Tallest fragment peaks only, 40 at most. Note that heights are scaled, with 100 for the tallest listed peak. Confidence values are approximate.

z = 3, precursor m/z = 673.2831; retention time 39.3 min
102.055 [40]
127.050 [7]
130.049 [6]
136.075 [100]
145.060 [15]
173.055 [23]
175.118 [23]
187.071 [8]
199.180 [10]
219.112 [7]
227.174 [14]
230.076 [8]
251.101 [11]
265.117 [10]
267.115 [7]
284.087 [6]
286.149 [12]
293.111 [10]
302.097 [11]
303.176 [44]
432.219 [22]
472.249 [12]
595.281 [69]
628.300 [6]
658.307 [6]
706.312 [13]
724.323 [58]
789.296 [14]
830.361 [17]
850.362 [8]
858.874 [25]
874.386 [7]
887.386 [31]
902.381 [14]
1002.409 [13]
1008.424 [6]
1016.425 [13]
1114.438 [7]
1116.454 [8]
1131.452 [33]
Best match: DGESDRELNDYEYEQR (almost certain)
PTMs: none | Mass error: -1.1 ppm | Intensity explained: 85% | Bond coverage: 11 of 15 | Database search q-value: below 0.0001 | Precursor neutral mass: 2016.827 Da
Explained peaks: 102.055 Imm-E, 136.075 Imm-Y, 145.060 a2, 173.055 b2, 175.118 y1, 187.071 internal GE, 230.076 internal ND, 265.117 internal YE-28, 284.087 b3-18, 286.149 y2-17, 293.111 internal YE, 302.097 b3, 303.176 y2, 432.219 y3, 595.281 y4, 706.312 y5-18, 724.323 y5, 789.296 b7, 850.362 y13-17^2, 858.874 y13^2, 874.386 a8, 887.386 y6, 902.381 b8, 1002.409 y7, 1016.425 b9, 1116.454 y8, 1131.452 b10

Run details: This sample is of Drosophila melanogaster origin. Proteins were cut into peptides with trypsin. Acquired on Q Exactive with HCD.